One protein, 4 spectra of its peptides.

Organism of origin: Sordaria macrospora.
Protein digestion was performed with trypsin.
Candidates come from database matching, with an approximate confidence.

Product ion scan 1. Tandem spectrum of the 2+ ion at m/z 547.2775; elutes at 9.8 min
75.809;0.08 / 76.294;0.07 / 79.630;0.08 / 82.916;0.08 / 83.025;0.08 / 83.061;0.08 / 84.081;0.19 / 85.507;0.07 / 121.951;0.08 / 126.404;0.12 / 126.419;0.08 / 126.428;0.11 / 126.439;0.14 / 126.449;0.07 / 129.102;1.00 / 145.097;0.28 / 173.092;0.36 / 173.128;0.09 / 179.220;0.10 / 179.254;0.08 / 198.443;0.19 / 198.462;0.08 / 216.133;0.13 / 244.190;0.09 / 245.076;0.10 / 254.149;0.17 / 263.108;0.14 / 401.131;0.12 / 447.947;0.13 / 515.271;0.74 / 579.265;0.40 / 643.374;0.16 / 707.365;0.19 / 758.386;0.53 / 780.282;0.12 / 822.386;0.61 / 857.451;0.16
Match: ATVDKWM[Oxidation]AR (prob. 0.99)
Peak identities: 579.27 y4, 707.37 y5, 822.39 y6, 173.09 b2, 515.27 y4-CH4SO, 254.15 b3-H2O, 145.10 a2, 84.08 imm K-NH3

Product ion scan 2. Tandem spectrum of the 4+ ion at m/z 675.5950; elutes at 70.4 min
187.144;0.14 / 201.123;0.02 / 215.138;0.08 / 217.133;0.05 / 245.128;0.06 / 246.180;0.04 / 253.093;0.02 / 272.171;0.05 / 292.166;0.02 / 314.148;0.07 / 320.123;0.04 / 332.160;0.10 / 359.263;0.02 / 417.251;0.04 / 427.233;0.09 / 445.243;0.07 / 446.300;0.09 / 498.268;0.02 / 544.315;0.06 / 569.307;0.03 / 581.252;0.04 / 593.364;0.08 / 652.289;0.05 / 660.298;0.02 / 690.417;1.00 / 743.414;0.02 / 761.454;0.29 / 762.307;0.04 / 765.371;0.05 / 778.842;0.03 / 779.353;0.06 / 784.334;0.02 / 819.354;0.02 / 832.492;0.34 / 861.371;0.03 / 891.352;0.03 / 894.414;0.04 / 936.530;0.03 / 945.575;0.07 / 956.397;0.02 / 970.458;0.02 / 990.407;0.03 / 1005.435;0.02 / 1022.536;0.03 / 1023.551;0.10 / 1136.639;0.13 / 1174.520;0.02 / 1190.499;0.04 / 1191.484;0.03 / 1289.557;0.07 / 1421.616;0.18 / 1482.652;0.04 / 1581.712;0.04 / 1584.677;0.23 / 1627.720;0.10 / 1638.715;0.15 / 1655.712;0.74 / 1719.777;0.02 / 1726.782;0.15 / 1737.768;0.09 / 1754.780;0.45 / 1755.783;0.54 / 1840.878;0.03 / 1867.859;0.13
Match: SSYKDALESSTHDYAVIAAPFSIVK (prob. 0.99)
Peak identities: 246.18 y2, 359.26 y3, 446.30 y4, 593.36 y5, 690.42 y6, 761.45 y7, 832.49 y8, 945.58 y9, 581.25 b5, 652.29 b6, 765.37 b7, 894.41 b8, 1421.62 b13, 1584.68 b14, 1655.71 b15, 1754.78 b16, 1867.86 b17, 215.14 y4-NH3²⁺, 320.12 b3-H2O, 1289.56 b12-NH3, 784.33 b14-NH3²⁺, 819.35 b15-H2O²⁺, 1737.77 b16-NH3, 1627.72 a15, 1726.78 a16, 201.12 int. SI, 217.13 int. PF-CO, 245.13 int. PF, 253.09 int. HD, 292.17 int. YK, 314.15 int. PFS-H2O, 332.16 int. PFS, 445.24 int. PFSI, 544.32 int. PFSIV, 1755.78 b16 isotope

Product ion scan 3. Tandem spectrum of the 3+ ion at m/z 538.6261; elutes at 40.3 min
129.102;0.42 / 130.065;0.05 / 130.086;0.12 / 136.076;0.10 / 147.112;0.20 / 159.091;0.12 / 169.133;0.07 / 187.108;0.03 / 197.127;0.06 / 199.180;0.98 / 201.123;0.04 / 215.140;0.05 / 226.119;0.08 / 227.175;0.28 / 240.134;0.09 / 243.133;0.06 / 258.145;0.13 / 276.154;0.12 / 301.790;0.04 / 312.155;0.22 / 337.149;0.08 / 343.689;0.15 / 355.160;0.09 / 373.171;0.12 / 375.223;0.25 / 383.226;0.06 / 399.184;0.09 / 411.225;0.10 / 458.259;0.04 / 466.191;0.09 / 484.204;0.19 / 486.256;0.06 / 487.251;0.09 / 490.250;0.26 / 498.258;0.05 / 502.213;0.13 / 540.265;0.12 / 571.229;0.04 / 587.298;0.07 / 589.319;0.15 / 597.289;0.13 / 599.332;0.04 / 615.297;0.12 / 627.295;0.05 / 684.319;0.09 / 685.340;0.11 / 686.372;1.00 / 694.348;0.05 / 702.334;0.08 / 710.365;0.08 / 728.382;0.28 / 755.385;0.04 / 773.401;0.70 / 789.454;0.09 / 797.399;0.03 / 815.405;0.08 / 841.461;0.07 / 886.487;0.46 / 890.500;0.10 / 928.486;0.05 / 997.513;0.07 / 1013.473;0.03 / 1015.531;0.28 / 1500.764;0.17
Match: LLEDKEISPVDVEK (prob. 0.99)
Peak identities: 147.11 y1, 276.15 y2, 375.22 y3, 490.25 y4, 589.32 y5, 686.37 y6, 343.69 y6²⁺, 773.40 y7, 886.49 y8, 1015.53 y9, 694.35 y12²⁺, 1500.76 y13, 227.18 b2, 599.33 b5, 728.38 b6, 841.46 b7, 928.49 b8, 129.10 y1-H2O, 130.09 y1-NH3, 258.15 y2-H2O, 755.39 y7-H2O, 997.51 y9-H2O, 685.34 y12-H2O²⁺, 710.37 b6-H2O, 199.18 a2, 169.13 int. PV-CO, 197.13 int. PV, 201.12 int. IS, 215.14 int. LE-CO, 243.13 int. LE, 312.16 int. PVD, 355.16 int. EDK-H2O, 373.17 int. EDK, 399.18 int. SPVD, 411.23 int. PVDV, 458.26 int. KEIS, 486.26 int. LEDK, 502.21 int. EDKE, 540.27 int. PVDVE

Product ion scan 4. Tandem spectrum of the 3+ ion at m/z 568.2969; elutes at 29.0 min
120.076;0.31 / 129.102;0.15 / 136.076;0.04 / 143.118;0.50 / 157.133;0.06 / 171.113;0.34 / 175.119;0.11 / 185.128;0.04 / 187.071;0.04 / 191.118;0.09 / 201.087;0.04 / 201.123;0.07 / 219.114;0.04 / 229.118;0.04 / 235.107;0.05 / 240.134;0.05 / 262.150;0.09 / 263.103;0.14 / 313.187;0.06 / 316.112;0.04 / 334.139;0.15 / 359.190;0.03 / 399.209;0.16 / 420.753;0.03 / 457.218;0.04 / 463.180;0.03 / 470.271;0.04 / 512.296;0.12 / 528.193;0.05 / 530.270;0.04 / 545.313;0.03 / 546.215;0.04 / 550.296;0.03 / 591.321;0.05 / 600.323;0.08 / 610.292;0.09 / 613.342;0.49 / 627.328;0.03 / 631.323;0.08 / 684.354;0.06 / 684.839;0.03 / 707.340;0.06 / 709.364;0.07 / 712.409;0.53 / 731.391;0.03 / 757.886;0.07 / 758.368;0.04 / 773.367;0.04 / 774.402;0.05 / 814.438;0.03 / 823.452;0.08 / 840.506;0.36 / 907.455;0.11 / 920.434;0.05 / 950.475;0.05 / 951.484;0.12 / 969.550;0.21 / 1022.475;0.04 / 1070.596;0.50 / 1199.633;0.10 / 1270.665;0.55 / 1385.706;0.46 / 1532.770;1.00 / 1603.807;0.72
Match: VAFDAETEKVTLHSR (prob. 0.99)
Peak identities: 175.12 y1, 262.15 y2, 399.21 y3, 512.30 y4, 613.34 y5, 712.41 y6, 840.51 y7, 420.75 y7²⁺, 969.55 y8, 1070.60 y9, 1199.63 y10, 600.32 y10²⁺, 1270.67 y11, 1385.71 y12, 1532.77 y13, 1603.81 y14, 171.11 b2, 591.32 y10-H2O²⁺, 627.33 y11-NH3²⁺, 684.35 y12-H2O²⁺, 684.84 y12-NH3²⁺, 757.89 y13-H2O²⁺, 758.37 y13-NH3²⁺, 143.12 a2, 187.07 int. DA, 191.12 int. AF-CO, 201.09 int. AE, 201.12 int. VT, 219.11 int. AF, 235.11 int. FD-CO, 263.10 int. FD, 316.11 int. DAE, 334.14 int. AFD, 359.19 int. TEK, 463.18 int. FDAE

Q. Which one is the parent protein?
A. Amine oxidase domain-containing protein (SMACR_02745, A0A8S8ZZT3).

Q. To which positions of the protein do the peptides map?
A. LLEDKEISPVDVEK (160-173), VAFDAETEKVTLHSR (442-456), SSYKDALESSTHDYAVIAAPFSIVK (457-481), ATVDKWMAR (683-691).

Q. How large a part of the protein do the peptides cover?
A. The peptides include 63 of the 695 residues of the protein (9%).